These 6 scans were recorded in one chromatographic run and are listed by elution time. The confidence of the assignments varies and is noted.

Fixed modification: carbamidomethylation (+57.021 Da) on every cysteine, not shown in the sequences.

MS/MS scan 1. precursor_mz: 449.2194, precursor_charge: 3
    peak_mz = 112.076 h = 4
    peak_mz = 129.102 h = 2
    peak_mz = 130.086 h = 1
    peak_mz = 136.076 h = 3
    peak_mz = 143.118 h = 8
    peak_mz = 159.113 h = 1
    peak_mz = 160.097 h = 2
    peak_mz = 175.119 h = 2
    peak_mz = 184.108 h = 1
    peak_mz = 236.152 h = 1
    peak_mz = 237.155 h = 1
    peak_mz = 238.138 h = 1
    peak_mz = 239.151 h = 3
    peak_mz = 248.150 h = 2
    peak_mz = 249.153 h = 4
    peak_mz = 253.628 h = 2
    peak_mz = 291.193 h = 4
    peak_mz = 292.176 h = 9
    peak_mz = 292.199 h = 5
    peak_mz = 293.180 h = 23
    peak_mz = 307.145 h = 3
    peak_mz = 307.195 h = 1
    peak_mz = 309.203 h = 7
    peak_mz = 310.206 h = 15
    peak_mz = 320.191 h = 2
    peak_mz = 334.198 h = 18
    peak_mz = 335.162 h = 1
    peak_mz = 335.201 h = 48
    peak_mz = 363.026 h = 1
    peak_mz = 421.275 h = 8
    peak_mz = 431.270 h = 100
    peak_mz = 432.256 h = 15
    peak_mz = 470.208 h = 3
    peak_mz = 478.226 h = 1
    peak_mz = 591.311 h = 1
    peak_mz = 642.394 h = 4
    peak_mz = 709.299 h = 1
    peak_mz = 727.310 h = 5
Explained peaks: 175.119 [y1] | 478.226 [y7++] | 253.628 [b4++] | 335.162 [b5++] | 136.076 [imm. Y]
Rank 1: HRPDYLQTCR
Chance of being right: 90%
Modifications: only the fixed ones; Mass error: +0.5 ppm; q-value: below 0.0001; Protein: DNA ligase D polymerase domain-containing protein (Rv3730c, O69697)

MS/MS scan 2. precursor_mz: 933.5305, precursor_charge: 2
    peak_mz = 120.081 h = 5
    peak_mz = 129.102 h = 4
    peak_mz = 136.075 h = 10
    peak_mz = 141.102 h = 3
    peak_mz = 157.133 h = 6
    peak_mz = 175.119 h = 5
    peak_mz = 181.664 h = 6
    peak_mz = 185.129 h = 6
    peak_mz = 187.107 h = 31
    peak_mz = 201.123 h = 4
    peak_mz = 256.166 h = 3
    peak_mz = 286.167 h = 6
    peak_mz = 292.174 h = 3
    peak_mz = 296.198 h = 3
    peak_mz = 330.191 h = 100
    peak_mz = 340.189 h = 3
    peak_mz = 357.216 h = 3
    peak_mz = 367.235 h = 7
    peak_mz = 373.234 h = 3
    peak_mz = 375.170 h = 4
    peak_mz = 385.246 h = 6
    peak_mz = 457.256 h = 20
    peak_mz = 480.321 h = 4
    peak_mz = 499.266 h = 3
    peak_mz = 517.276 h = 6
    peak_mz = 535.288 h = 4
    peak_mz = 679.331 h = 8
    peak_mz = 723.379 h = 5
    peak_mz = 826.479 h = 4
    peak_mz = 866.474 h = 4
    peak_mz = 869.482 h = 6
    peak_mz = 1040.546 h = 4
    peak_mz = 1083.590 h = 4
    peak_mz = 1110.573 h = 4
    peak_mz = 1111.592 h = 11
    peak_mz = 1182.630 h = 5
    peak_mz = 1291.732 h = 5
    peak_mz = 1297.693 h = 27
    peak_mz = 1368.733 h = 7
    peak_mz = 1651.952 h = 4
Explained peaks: 187.107 [y2] | 1297.693 [y13] | 1368.733 [y14] | 185.129 [b2] | 385.246 [b4] | 1291.732 [b13] | 1182.630 [y12-H2O] | 367.235 [b4-H2O] | 480.321 [b5-H2O] | 157.133 [a2] | 120.081 [imm. F]
Rank 1: AIVTLAPGSRPIDLFGAPA
Chance of being right: 90%
Modifications: none; Mass error: +2.9 ppm; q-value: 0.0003; Protein: Large ribosomal subunit protein uL23 (rplW, P9WHB9)

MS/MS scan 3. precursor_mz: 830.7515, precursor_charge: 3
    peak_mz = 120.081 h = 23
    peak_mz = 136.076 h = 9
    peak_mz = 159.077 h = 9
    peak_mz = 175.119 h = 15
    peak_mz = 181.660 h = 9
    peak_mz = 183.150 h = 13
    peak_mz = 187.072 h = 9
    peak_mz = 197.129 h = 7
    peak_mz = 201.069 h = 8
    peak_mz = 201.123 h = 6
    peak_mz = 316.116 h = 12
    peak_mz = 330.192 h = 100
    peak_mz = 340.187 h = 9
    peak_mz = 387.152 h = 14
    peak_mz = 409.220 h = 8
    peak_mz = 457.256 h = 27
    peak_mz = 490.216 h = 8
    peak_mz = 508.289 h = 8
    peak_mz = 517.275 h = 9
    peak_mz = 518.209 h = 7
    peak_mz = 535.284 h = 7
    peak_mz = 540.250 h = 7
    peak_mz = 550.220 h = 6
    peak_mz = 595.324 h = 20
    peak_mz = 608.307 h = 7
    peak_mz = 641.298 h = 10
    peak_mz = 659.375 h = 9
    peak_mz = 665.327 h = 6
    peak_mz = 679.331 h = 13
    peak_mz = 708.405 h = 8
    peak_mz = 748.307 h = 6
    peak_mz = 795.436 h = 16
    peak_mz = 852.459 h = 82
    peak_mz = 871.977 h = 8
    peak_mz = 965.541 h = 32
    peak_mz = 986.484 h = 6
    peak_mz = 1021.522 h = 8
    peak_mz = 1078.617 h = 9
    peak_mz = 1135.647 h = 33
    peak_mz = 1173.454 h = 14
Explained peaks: 175.119 [y1] | 409.220 [y3] | 508.289 [y4] | 595.324 [y5] | 708.405 [y6] | 795.436 [y7] | 852.459 [y8] | 965.541 [y9] | 1078.617 [y10] | 1135.647 [y11] | 871.977 [y17++] | 518.209 [b4] | 748.307 [b6] | 490.216 [a4] | 159.077 [EG-CO internal] | 187.072 [EG internal] | 201.123 [SL internal] | 340.187 [PIE internal] | 608.307 [PEGPNI internal] | 136.076 [imm. Y]
Rank 1: M(+15.99)CPIETPEGPNIGLIGSLSVYAR
Chance of being right: 50%
Runners-up: M(+15.99)CPIETPEGPNIGLLGSLSVYAR (prob. 50%)
These differ only by I and L, which have the same mass.

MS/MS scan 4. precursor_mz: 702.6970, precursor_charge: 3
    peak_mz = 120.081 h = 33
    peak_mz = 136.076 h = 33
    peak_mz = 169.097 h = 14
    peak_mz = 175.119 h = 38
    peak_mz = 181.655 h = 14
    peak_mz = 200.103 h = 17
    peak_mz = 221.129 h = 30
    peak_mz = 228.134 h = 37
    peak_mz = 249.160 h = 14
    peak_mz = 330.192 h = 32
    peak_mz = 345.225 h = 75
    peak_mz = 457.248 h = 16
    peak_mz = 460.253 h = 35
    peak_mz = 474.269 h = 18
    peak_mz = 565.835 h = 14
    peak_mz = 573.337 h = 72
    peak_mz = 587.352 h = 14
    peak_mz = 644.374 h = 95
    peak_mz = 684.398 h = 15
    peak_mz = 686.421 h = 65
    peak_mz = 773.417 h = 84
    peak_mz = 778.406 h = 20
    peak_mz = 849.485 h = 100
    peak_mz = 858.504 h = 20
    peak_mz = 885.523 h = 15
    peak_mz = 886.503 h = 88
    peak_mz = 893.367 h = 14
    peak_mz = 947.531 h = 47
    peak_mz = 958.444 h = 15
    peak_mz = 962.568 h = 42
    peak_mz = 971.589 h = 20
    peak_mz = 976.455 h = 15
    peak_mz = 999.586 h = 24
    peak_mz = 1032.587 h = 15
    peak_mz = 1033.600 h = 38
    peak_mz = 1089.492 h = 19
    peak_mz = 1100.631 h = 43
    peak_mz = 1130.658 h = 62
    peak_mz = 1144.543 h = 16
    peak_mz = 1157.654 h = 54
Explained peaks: 175.119 [y1] | 345.225 [y3] | 474.269 [y4] | 587.352 [y5] | 644.374 [y6] | 773.417 [y7] | 886.503 [y8] | 999.586 [y9] | 1100.631 [y10] | 200.103 [b2] | 893.367 [b9] | 1089.492 [b11-H2O] | 136.076 [imm. Y]
Rank 1: AQDEYGAASITILEGLEAVR
Chance of being right: 99%
Modifications: none; Mass error: +2.4 ppm; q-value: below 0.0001; Protein: DNA gyrase subunit B (gyrB, P9WG45)
Likely co-fragmented peptide: VQFQSGGANSPALYLLDGLR/3 at m/z 702.70, with 228.134 [b2] | 460.253 [y4] | 573.337 [y5] | 686.421 [y6] | 849.485 [y7] | 962.568 [y8] | 976.455 [b10] | 1033.600 [y9] | 1130.658 [y10] | 1144.543 [b12]

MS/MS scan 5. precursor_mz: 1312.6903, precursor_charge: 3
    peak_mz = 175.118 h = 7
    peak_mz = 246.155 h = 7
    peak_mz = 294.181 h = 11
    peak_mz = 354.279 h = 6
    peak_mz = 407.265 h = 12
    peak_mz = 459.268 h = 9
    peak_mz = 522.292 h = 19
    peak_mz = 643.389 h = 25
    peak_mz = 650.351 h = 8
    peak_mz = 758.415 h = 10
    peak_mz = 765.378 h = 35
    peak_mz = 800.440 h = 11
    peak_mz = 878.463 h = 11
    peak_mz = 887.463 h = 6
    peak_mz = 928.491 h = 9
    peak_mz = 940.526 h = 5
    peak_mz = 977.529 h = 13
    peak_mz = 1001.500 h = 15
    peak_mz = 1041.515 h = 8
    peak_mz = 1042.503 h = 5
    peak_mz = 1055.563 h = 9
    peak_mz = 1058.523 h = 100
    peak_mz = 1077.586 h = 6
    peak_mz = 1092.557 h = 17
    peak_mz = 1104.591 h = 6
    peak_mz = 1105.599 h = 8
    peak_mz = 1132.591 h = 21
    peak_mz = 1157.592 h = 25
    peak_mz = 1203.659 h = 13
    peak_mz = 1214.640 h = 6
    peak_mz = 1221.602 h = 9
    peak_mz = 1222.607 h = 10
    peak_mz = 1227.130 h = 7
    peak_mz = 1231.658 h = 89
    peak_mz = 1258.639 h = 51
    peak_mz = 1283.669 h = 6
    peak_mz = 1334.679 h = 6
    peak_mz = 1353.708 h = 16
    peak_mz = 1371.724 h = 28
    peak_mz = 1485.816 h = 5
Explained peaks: 175.118 [y1] | 246.155 [y2] | 459.268 [y4] | 643.389 [y6] | 758.415 [y7] | 887.463 [y8] | 1001.500 [y9] | 1058.523 [y10] | 1157.592 [y11] | 1258.639 [y12] | 1371.724 [y13] | 1092.557 [y20++] | 800.440 [b8] | 928.491 [b10] | 1132.591 [b12] | 1231.658 [b13] | 1104.591 [b22++] | 1353.708 [y13-H2O] | 1214.640 [b13-NH3] | 1203.659 [a13] | 294.181 [VPP internal] | 407.265 [PPVL internal] | 522.292 [PPVLD internal] | 650.351 [PPVLDQ internal]
Rank 1: GPHPIQGIGAGFVPPVLDQDLVDEIITVGNEDALNVAR
Chance of being right: 90%
Modifications: none; Mass error: +1.6 ppm; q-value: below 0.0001; Protein: O-acetylserine sulfhydrylase (cysK1, P9WP55)

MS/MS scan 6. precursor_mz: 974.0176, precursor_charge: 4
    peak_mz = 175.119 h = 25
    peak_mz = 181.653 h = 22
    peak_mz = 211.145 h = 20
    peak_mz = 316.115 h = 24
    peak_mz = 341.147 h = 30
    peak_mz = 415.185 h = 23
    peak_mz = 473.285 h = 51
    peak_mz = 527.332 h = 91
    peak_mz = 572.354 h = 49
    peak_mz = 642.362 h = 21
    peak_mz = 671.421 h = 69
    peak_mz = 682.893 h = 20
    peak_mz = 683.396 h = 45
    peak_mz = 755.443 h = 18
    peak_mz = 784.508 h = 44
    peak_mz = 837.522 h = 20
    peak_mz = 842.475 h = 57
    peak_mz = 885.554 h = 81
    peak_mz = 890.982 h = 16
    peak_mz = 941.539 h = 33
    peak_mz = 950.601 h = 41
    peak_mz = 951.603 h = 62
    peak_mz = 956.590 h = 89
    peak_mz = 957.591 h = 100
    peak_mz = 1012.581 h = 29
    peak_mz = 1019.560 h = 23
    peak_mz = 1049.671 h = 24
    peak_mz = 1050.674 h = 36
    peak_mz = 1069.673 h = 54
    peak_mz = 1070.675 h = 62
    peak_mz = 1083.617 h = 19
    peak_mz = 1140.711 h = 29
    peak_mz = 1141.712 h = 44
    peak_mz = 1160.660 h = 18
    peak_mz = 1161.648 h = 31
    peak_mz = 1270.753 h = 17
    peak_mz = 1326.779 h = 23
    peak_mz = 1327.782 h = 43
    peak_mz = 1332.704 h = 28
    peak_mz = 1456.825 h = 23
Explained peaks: 175.119 [y1] | 527.332 [y5] | 642.362 [y6] | 755.443 [y7] | 842.475 [y8] | 941.539 [y9] | 1012.581 [y10] | 1083.617 [y11] | 1160.660 [b13] | 341.147 [PDQ internal]
Rank 1: LGEPGPVLAALAAGDPDQLAPLLGNEMQAAAVSLDPALAR
Chance of being right: 90%
Modifications: none; Mass error: +0.2 ppm; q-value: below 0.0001; Protein: 4-diphosphocytidyl-2-C-methyl-D-erythritol kinase (ispE, P9WKG7)
Likely co-fragmented peptide: VAGTGKPLLIVAEDVEGEALATLVVNAIR/3 at m/z 973.56, with 473.285 [y4] | 572.354 [y5] | 671.421 [y6] | 784.508 [y7] | 837.522 [b9] | 885.554 [y8] | 950.601 [b10] | 956.590 [y9] | 1049.671 [b11] | 1069.673 [y10] | 1140.711 [y11] | 1326.779 [y13]

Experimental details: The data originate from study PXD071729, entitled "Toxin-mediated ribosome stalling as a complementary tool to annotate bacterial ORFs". Organism(s): Mycobacterium tuberculosis H37Rv. Protease used: trypsin. Instrument | Orbitrap Eclipse.